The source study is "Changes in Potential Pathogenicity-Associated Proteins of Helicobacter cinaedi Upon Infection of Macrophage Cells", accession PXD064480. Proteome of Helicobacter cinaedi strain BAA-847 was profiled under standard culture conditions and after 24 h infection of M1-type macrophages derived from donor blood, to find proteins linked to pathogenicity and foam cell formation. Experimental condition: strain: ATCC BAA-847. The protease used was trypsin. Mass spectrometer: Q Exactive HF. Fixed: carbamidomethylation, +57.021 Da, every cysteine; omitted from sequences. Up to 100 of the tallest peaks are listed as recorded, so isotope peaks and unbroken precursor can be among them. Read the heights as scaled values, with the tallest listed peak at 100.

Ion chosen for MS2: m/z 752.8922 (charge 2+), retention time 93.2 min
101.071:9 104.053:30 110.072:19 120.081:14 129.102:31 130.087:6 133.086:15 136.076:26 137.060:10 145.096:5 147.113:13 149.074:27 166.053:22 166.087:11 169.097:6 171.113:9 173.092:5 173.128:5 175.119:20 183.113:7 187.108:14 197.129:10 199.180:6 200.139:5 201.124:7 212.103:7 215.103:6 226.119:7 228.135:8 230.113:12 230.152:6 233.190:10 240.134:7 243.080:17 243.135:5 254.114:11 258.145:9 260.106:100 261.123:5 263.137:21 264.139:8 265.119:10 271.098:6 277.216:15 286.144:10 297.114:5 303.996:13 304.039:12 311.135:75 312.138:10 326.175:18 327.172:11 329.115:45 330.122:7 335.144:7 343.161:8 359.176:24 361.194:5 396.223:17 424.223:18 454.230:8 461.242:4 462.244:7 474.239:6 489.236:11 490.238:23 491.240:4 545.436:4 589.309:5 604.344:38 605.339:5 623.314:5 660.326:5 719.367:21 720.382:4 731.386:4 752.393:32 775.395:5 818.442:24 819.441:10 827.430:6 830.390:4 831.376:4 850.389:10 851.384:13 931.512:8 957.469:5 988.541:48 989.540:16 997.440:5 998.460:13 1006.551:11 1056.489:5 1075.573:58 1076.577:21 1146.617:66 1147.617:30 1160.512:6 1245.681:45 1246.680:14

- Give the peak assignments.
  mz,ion
175.119,y1
604.344,y5
719.367,y6
818.442,y7
931.512,y8
988.541,y9
1075.573,y10
1146.617,y11
1245.681,y12
260.106,b2
359.176,b3
243.080,b2-NH3
240.134,int(VAS-H2O)
258.145,int(VAS)
101.071,Imm-Q
104.053,Imm-M
819.441,y7 M+1
989.540,y9 M+1
1076.577,y10 M+1
1147.617,y11 M+1
1246.680,y12 M+1

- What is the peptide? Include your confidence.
  1. MQVASGLVDSLTQR, 0.99

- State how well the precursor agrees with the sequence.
  Calc. m/z 752.8930, error -1.1 ppm.

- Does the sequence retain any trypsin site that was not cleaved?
  Missed cleavages: none.

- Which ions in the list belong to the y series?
  y1, y5, y6, y7, y8, y9, y10, y11 and y12.

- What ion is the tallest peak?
  m/z 260.106 is assigned as b2, that is, the first 2 residues (MQ), charge 1+.